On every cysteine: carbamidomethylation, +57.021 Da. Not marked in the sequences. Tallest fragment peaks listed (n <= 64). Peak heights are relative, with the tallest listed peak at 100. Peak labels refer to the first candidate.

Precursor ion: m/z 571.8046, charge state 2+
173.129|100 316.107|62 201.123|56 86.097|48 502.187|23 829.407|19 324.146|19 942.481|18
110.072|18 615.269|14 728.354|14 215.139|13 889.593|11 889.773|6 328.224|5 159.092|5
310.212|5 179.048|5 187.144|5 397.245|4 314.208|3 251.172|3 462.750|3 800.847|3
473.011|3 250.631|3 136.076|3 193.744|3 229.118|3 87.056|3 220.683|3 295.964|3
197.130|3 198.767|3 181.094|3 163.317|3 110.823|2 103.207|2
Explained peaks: 179.048: y1 +C, 316.107: y2 +H, 502.187: y3 +W, 615.269: y4 +L, 728.354: y5 +L, 829.407: y6 +T, 942.481: y7 +L, 201.123: b2 +SL, 314.208: b3 +L, 397.245: b4-H2O, 173.129: a2, 187.144: LT-CO internal, 197.130: LT-H2O internal, 215.139: LT internal, 310.212: LLT-H2O internal, 324.146: WH internal, 328.224: LLT internal, 86.097: immonium L/I, 110.072: immonium H, 159.092: immonium W
Likeliest peptide: SLLTLLWHC (0.99)
Chemical formula: C53H83N13O13S
Calculated mass: 1141.5954 Da
Mass error: -0.7 ppm
Intensity explained: 88%
Protein: DNA-dependent protein kinase catalytic subunit (PRKDC, P78527)
Organism: Homo sapiens
Measured neutral mass: 1141.595 Da

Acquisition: Biological source: Homo sapiens. Conditions of this sample: material: cells; genotype: wild type EGFR; treatment: EGF; extract: EGFR immunoprecipitate; method: AP-MS, Q Exactive. Frag. method: HCD.